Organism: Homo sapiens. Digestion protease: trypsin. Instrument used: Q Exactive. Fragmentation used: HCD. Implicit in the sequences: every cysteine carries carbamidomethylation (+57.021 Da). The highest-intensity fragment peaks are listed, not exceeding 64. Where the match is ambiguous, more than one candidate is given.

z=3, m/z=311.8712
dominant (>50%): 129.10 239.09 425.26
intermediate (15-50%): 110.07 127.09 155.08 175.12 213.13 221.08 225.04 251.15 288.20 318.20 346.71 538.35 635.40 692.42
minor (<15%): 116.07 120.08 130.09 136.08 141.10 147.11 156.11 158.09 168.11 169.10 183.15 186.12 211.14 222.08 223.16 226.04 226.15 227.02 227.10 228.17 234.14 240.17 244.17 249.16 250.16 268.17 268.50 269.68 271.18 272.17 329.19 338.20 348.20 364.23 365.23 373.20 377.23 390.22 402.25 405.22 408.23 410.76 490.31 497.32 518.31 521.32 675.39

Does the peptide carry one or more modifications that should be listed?
Nope.

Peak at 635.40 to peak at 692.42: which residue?
The residue matching the gap of 57.02 is glycine (G), residue mass 57.02.

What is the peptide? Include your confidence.
IKGPLHIR
Confidence: 99%

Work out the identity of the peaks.
110.07 -> Imm-H, 127.09 -> int(GP-CO), 141.10 -> b3-H2O++, 155.08 -> int(GP), 158.09 -> y1-NH3, 175.12 -> y1, 183.15 -> int(PL-CO), 186.12 -> int(KG), 211.14 -> int(PL), 213.13 -> y3++, 223.16 -> int(LH-CO), 251.15 -> int(LH), 268.17 -> int(GPL), 269.68 -> y4++, 271.18 -> y2-NH3, 288.20 -> y2, 318.20 -> y5++, 338.20 -> y6-NH3++, 346.71 -> y6++, 348.20 -> int(PLH), 364.23 -> int(LHI), 402.25 -> y7-NH3++, 405.22 -> int(GPLH), 408.23 -> y3-NH3, 410.76 -> y7++, 425.26 -> y3, 521.32 -> y4-NH3, 538.35 -> y4, 635.40 -> y5, 675.39 -> y6-NH3, 692.42 -> y6